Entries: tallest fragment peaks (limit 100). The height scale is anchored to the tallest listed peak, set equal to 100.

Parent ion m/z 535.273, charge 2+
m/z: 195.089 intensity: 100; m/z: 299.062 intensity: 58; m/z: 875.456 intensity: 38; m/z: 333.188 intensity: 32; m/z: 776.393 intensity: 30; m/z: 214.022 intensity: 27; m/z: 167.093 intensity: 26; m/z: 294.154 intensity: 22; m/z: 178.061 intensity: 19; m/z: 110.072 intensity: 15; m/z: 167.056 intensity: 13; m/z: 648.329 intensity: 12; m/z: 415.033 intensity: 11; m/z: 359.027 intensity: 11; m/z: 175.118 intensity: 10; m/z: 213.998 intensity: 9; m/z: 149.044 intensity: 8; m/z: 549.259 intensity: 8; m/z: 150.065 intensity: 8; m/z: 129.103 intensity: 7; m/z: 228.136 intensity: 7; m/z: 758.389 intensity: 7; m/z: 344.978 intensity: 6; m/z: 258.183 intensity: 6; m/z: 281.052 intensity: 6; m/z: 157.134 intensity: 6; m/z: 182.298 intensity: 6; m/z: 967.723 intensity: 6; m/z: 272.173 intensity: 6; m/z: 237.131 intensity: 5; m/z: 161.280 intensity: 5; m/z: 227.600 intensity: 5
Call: GHVQVTDTGR, probability 0.99
Modifications: none; Theoretical neutral mass: 1068.5312 Da; Share of listed intensity explained: 57%; Taxon: Mycobacterium tuberculosis; Measured neutral mass: 1068.531 Da; Residues the ladder does not order: G1-H2, T6-D7, T8-G9
Labelled peaks: Imm-H (110.072) | a2 (167.093) | y1 (175.118) | b2 (195.089) | VQ internal (228.136) | b3 (294.154) | y3 (333.188) | y5 (549.259) | y6 (648.329) | y7-H2O (758.389) | y7 (776.393) | y8 (875.456)

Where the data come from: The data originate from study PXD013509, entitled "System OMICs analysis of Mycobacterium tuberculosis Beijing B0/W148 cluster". Sample origin: Mycobacterium tuberculosis. Proteolysis was carried out with trypsin. Acquired on Q Exactive.